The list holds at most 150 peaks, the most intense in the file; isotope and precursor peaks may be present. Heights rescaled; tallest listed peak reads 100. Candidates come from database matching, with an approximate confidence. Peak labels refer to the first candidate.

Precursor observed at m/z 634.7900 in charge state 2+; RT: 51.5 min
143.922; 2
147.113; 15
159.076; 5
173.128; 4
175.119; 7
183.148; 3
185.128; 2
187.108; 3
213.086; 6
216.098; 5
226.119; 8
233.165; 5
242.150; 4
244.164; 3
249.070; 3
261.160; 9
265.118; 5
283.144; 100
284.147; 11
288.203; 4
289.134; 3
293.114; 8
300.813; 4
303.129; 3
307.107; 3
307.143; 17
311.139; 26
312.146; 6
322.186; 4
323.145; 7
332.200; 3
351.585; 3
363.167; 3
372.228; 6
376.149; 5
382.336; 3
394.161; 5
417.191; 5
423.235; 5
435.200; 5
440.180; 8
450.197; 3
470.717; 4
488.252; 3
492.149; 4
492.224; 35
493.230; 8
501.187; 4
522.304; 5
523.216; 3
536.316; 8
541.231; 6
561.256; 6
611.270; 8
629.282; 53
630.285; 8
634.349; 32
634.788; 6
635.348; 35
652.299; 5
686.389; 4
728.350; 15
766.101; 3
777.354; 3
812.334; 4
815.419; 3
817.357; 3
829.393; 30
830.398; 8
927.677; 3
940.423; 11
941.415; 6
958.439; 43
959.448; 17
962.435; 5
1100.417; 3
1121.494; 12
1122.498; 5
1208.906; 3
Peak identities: y1 +K (147.113), y2 +C[Carbamidomethyl] (307.143), y3 +Q (435.200), y4 +G (492.224), y5 +H (629.282), y6 +V (728.350), y7 +T (829.393), y8 +E (958.439), y9 +Y (1121.494), y9(2+) (561.256), b2 +FY (311.139), b3 +E (440.180), b4 +T (541.231), b6 +VH (777.354), b8 +GQ (962.435), y2-H2O (289.134), y3-H2O (417.191), y8-H2O (940.423), y8-H2O(2+) (470.717), b4-H2O (523.216), a2 (283.144), p(2+) (634.788), YE-CO internal (265.118), YE internal (293.114), HGQ internal (323.145), YET-H2O internal (376.149), YET internal (394.161), YETV internal (493.230), a2 isotope (284.147), b2 isotope (312.146), y5 isotope (630.285), y7 isotope (830.398), y8 isotope (959.448), y9 isotope (1122.498)
Possible identities:
1. FYETVHGQC[Carbamidomethyl]K: 0.99
Mods: carbamidomethylation on C9
Precursor error: -0.1 ppm
Share of listed intensity explained: 67%
Backbone bonds with an ion: 9 of 9
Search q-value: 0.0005
Taxon: Rattus norvegicus
Termini: one end was not made by the enzyme
Stretches of unproven order: none

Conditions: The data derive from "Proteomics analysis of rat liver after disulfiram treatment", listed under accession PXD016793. Biological source: Rattus norvegicus. Recorded for this sample: strain: Sprague-Dawley; material: liver; treatment: disulfiram; dose: 100 mg/kg body weight; medium: standard diet; time: 12 weeks. Cleavage enzyme: trypsin. How were the spectra acquired? On Q Exactive, using HCD.